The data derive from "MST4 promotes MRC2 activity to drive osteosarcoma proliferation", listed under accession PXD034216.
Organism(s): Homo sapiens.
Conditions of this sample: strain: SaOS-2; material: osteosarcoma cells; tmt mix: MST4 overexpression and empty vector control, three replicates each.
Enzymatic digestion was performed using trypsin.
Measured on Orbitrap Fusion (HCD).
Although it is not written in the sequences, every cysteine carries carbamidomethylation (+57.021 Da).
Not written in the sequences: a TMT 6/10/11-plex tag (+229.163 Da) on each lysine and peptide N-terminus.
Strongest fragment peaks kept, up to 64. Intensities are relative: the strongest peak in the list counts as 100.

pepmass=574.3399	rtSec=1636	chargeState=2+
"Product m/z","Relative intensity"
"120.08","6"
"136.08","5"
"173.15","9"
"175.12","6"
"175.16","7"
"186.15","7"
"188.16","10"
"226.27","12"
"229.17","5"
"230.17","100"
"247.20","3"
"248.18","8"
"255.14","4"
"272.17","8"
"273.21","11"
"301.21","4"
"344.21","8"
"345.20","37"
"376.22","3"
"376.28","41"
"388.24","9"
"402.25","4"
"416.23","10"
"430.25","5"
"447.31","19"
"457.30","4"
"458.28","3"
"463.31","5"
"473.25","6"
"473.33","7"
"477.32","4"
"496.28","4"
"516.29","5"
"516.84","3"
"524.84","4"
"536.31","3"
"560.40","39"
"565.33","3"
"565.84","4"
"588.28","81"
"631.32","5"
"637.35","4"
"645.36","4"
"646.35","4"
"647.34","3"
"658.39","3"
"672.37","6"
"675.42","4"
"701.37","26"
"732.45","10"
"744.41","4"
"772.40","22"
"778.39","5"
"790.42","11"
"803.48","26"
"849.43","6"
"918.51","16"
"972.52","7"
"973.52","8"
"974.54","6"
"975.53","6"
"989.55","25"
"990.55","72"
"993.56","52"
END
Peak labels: 376.28 = y1, 447.31 = y2, 560.40 = y3, 675.42 = y4, 732.45 = y5, 803.48 = y6, 345.20 = b1, 416.23 = b2, 473.25 = b3, 588.28 = b4, 701.37 = b5, 772.40 = b6, 388.24 = a2, 744.41 = a6, 565.33 = precursor-H2O++, 230.17 = whole tag, 565.84 = precursor-H2O++ 13C
ID: DAGDLAK [almost certain, 99%]
Chemical formula: C44[13C]8H88N10[15N]2O16
Precursor mass error: +0.2 ppm
Explained intensity: 52%
Bond coverage: 6 of 6
Observed mass: 1146.665 Da
Order not fixed by the main ion series: none